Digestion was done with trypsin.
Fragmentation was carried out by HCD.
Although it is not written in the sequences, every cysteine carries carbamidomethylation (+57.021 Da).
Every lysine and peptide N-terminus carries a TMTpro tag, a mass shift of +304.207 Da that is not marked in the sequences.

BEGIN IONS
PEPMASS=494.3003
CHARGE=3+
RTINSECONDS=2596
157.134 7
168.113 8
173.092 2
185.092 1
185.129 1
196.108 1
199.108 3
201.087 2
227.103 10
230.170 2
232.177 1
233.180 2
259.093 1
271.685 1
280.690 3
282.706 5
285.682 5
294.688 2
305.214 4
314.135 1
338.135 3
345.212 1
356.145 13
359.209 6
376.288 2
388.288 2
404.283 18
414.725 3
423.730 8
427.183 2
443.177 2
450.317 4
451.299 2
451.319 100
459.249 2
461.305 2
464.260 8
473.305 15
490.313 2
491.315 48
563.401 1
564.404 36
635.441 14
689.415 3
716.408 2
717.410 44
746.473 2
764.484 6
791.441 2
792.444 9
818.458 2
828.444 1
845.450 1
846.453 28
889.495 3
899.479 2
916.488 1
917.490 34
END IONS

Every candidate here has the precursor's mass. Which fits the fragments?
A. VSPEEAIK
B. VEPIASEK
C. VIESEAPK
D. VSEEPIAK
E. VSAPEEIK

It's A: VSPEEAIK.

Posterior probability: 99%
Peak identities:
  157.13 internal AI-28
  173.09 internal EA-28
  185.09 internal SP
  185.13 internal AI
  199.11 internal PE-28
  201.09 internal EA
  227.10 internal PE
  259.09 internal EE
  282.71 y_2(2+)
  305.21 whole tag
  314.14 internal SPE
  338.14 internal PEE-18
  356.15 internal PEE
  376.29 a_1
  404.28 b_1
  427.18 internal PEEA
  443.18 internal SPEE
  451.32 y_1
  473.31 b_2-18
  491.32 b_2
  564.40 y_2
  635.44 y_3
  689.42 a_4
  717.41 b_4
  746.47 y_4-18
  764.48 y_4
  818.46 a_5
  828.44 b_5-18
  846.45 b_5
  889.50 a_6
  899.48 b_6-18
  917.49 b_6